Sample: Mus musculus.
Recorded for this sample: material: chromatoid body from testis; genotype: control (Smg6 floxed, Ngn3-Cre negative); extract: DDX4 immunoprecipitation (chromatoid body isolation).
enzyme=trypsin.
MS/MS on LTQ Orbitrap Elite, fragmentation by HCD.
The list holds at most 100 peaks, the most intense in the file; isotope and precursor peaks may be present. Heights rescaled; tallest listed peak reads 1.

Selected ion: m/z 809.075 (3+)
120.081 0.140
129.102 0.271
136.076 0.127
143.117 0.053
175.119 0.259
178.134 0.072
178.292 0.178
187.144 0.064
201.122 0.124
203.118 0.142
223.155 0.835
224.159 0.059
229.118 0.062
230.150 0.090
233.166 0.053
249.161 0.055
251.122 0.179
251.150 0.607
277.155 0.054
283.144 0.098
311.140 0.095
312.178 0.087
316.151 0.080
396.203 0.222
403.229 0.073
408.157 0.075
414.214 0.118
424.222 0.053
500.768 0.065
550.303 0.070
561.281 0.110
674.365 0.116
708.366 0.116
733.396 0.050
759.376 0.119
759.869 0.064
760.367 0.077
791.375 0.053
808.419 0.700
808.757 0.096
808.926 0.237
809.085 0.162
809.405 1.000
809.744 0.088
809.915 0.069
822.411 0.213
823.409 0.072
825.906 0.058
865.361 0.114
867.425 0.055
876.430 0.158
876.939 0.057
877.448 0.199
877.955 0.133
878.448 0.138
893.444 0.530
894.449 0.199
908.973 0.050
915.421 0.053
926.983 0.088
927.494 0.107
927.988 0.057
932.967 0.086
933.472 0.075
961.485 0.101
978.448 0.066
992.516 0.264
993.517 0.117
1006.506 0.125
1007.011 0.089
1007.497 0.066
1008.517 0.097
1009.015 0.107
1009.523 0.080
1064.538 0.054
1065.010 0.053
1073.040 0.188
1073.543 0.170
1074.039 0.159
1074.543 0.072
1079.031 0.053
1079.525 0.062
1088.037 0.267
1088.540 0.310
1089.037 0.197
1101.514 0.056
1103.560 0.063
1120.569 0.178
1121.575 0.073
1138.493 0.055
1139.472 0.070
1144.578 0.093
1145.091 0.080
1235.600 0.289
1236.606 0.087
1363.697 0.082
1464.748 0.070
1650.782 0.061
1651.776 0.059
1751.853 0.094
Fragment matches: 223.155: a2; 251.150: b2; 893.444: y8; 1088.540: y19(2+) iso1; 1235.600: y11; 1088.037: y19(2+); 992.516: y9; 175.119: y1; 396.203: b3-H2O; 822.411: y7; 894.449: y8 iso1; 1089.037: y19(2+) iso2; 1120.569: y10; 876.430: y16(2+); 120.081: F immonium; 136.076: Y immonium; 1006.506: y18(2+); 201.122: int. VE-CO; 414.214: b3; 993.517: y9 iso1; 708.366: y6; 674.365: b5; 561.281: b4; 961.485: b8; 283.144: int. YF-CO; 311.140: int. YF; 1751.853: y16; 1144.578: y20(2+); 230.150: int. TK; 1007.011: y18(2+) iso1; 1236.606: y11 iso1; 932.967: y17(2+); 1363.697: y12; 933.472: y17(2+) iso1; 403.229: y3; 1121.575: y10 iso1; 823.409: y7 iso1; 1464.748: y13; 550.303: y4; 229.118: int. VE; 1079.525: y19-H2O(2+) iso1; 224.159: a2 iso1; 825.906: y15(2+); 876.939: y16(2+) iso1; 249.161: int. IY-CO; 867.425: y16-H2O(2+); 277.155: int. IY; 424.222: int. IYF; 1079.031: y19-H2O(2+)
Proposed peptides:
1. HIYFITGETKDQVANSAFVER: 99%
Formula: C109H165N29O34; Bond coverage: 17 of 20